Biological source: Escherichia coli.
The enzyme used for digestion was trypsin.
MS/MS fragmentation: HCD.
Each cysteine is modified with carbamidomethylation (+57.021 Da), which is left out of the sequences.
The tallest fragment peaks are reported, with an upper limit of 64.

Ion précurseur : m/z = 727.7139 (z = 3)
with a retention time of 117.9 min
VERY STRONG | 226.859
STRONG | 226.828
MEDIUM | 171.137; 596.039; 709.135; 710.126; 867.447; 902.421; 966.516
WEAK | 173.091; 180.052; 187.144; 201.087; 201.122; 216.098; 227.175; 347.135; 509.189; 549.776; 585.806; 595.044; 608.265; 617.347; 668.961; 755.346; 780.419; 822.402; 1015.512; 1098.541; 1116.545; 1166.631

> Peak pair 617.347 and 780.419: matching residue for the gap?
The residue matching the gap of 163.072 is tyrosine (Y), residue mass 163.063.

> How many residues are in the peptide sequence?
Its length is 19 residues.

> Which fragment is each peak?
y5+ 617.347
y6+ 780.419
y7+ 867.447
y8+ 966.516
y10+ 1166.631
b2+ 216.098
b3+ 347.135
b7+ 755.346
b8+ 902.421
b9+ 1015.512
b10+ 1116.545
b10-H2O+ 1098.541
b10-H2O++ 549.776
internal SYEE 509.189

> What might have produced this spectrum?
TNMIHTGFLTVVSYEEIVK (prob. 99%)

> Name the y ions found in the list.
y5, y6, y7, y8 and y10.

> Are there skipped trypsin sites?
There are none.

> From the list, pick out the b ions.
b2, b3, b7, b8, b9 and b10.

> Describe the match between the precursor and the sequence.
Error in ppm: +0.5 (calculated m/z 727.7135).